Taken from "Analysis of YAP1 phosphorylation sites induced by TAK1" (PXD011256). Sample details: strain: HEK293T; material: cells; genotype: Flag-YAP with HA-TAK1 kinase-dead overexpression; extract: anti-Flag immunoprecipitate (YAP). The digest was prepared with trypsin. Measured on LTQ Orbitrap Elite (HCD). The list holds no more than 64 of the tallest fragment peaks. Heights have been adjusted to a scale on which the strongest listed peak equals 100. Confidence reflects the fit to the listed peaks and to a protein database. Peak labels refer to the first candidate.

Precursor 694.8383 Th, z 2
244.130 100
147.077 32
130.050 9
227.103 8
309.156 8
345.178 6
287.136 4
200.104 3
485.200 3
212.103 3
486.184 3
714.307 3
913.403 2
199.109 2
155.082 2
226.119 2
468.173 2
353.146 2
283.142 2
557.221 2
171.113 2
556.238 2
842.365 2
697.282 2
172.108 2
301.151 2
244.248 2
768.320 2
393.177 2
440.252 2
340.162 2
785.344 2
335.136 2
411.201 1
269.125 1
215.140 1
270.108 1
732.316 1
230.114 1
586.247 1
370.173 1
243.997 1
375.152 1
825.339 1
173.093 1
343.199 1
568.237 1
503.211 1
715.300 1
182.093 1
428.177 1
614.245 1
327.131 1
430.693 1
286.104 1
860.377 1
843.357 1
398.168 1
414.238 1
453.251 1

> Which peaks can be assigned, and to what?
130.050: y1-NH3, 147.077: y1, 155.082: int(TA-H2O), 171.113: int(TP-CO), 172.108: a2, 173.093: int(TA), 182.093: b2-H2O, 199.109: int(TP), 200.104: b2, 212.103: int(AGT-H2O), 215.140: int(LT), 226.119: y2-H2O, 227.103: y2-NH3, 230.114: int(AGT), 244.130: y2, 269.125: b3-H2O, 270.108: b3-NH3, 287.136: b3, 301.151: int(AGTA), 343.199: int(GALT), 345.178: y3, 370.173: b4-H2O, 375.152: int(ASTD), 440.252: y4-H2O, 485.200: b5-H2O, 486.184: b5-NH3, 503.211: b5, 556.238: b6-H2O, 557.221: b6-NH3, 614.245: b7-NH3, 714.307: b8-H2O, 732.316: b8, 785.344: b9-H2O, 842.365: b10-H2O, 843.357: b10-NH3, 860.377: b10, 913.403: b11-H2O

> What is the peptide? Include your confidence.
QASTDAGTAGALTPQ [0.99]